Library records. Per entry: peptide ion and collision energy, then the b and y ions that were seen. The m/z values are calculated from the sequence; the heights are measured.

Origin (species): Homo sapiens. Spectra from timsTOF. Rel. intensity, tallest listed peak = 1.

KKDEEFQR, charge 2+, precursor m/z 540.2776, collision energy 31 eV
1. 257.1972 0.25 b2
2. 372.2242 0.22 b3
3. 450.2459 0.38 y3
4. 501.2667 0.38 b4
5. 579.2885 0.21 y4
6. 630.3093 0.52 b5
7. 708.3311 0.67 y5
8. 777.3777 0.10 b6
9. 823.3581 1.00 y6
10. 905.4363 0.26 b7
11. 951.4531 0.80 y7

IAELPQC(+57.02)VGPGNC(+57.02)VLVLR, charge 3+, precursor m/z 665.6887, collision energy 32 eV
1. 185.1284 0.51 b2
2. 314.1711 0.50 b3
3. 427.2551 0.34 b4
4. 465.7631 0.45 y8++
5. 652.3665 0.46 b6
6. 672.3497 0.30 y12++
7. 784.9055 1.00 y14++
8. 841.4474 0.50 y15++
9. 905.9688 0.63 y16++
10. 911.4655 0.15 b8
11. 941.4873 0.46 y17++

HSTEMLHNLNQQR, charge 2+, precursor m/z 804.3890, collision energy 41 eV
1. 326.1459 0.55 b3
2. 455.1885 0.59 b4
3. 545.2791 0.55 y4
4. 586.2290 0.57 b5
5. 699.3130 0.42 b6
6. 772.4060 1.00 y6
7. 836.3719 0.37 b7
8. 909.4650 0.32 y7

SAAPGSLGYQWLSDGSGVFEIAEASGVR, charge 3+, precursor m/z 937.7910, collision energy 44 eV
1. 274.1874 0.43 y2
2. 327.1663 0.40 b4
3. 331.2088 0.55 y3
4. 418.2408 0.70 y4
5. 466.2458 0.42 y9++
6. 471.2198 0.90 b6
7. 489.2780 0.41 y5
8. 584.3038 0.44 b7
9. 618.3206 0.77 y6
10. 689.3577 1.00 y7
11. 802.4418 0.29 y8
12. 804.3887 0.58 b9
13. 847.4232 0.48 y17++
14. 931.4843 0.77 y9
15. 932.4472 0.32 b10
16. 1004.4922 0.40 y19++
17. 1078.5527 0.45 y10
18. 1118.5265 0.32 b11
19. 1177.6212 0.13 y11
20. 1231.6106 0.49 b12
21. 1234.6426 0.11 y12
22. 1291.6298 0.48 y25++
23. 1318.6426 0.19 b13
24. 1321.6747 0.24 y13

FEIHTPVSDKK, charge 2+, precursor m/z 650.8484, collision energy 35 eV
1. 277.1183 0.64 b2
2. 390.2024 0.31 b3
3. 390.2347 1.00 y3
4. 477.2667 0.88 y4
5. 628.3090 0.27 b5
6. 673.3879 0.31 y6
7. 774.4356 0.66 y7
8. 911.4945 0.50 y8
9. 1024.5786 0.74 y9
10. 1026.4891 0.57 b9
11. 1154.5841 0.64 b10

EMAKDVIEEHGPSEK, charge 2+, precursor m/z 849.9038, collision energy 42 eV
1. 363.1874 0.64 y3
2. 654.3206 0.46 y6
3. 787.4019 0.40 b7
4. 912.4058 0.67 y8
5. 916.4445 0.12 b8
6. 1025.4899 0.27 y9
7. 1045.4871 0.60 b9
8. 1124.5582 1.00 y10
9. 1182.5459 0.22 b10
10. 1239.5852 0.11 y11

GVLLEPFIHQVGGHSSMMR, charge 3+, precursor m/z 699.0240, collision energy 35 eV
1. 270.1812 0.32 b3
2. 306.1594 0.43 y2
3. 383.2653 0.23 b4
4. 512.3079 0.12 b5
5. 524.2319 0.43 y4
6. 611.2640 0.25 y5
7. 613.7795 0.22 y11++
8. 670.3215 0.11 y12++
9. 792.3821 1.00 y14++
10. 805.3444 0.25 y7
11. 856.9034 0.52 y15++
12. 862.3658 0.26 y8
13. 913.4454 0.30 y16++
14. 961.4342 0.17 y9
15. 969.9875 0.45 y17++
16. 1089.4928 0.13 y10
17. 1226.5518 0.21 y11

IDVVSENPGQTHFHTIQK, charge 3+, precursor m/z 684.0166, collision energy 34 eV
1. 229.1183 0.57 b2
2. 328.1867 0.68 b3
3. 388.2554 0.47 y3
4. 626.3621 0.52 y5
5. 647.3386 0.26 y11++
6. 704.3600 1.00 y12++
7. 768.8813 0.45 y13++
8. 773.4305 0.39 y6
9. 812.3973 0.61 y14++
10. 854.4254 0.35 b8
11. 861.9315 0.57 y15++
12. 911.4469 0.30 b9
13. 911.4658 0.41 y16++
14. 968.9792 0.36 y17++
15. 1011.5370 0.36 y8
16. 1139.5956 0.45 y9
17. 1293.6698 0.36 y11
18. 1407.7128 0.56 y12

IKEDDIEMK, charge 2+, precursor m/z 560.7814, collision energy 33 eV
1. 520.2800 0.54 y4
2. 750.3339 0.32 y6
3. 843.4094 0.44 b7
4. 879.3764 1.00 y7
5. 1007.4714 0.37 y8

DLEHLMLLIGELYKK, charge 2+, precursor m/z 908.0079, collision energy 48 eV
1. 275.2078 0.36 y2
2. 438.2711 0.36 y3
3. 495.2198 0.35 b4
4. 551.3552 0.55 y4
5. 608.3038 1.00 b5
6. 737.4192 0.26 y6
7. 739.3444 0.32 b6
8. 850.5033 0.42 y7
9. 852.4284 0.24 b7
10. 963.5873 0.14 y8
11. 965.5125 0.26 b8
12. 1076.6714 0.14 y9
13. 1135.6180 0.15 b10
14. 1207.7119 0.22 y10
15. 1377.7446 0.31 b12

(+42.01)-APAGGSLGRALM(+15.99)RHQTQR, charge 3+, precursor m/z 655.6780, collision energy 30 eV
1. 335.1750 0.34 y5++
2. 813.9339 0.44 y14++
3. 842.4446 1.00 y15++
4. 877.9632 0.38 y16++
5. 926.4896 0.06 y17++

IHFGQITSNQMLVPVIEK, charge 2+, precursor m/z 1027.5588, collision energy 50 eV
1. 389.2395 0.79 y3
2. 398.2187 0.71 b3
3. 455.2401 0.75 b4
4. 488.3079 0.35 y4
5. 583.2987 0.67 b5
6. 585.3607 1.00 y5
7. 684.4291 0.67 y6
8. 696.3828 0.75 b6
9. 797.4305 0.57 b7
10. 797.5131 0.18 y7
11. 884.4625 0.29 b8
12. 998.5054 0.39 b9
13. 1056.6122 0.50 y9
14. 1170.6552 0.42 y10
15. 1257.6045 0.75 b11
16. 1257.6871 0.48 y11
17. 1370.6885 0.19 b12
18. 1469.7570 0.36 b13
19. 1656.8989 0.29 y15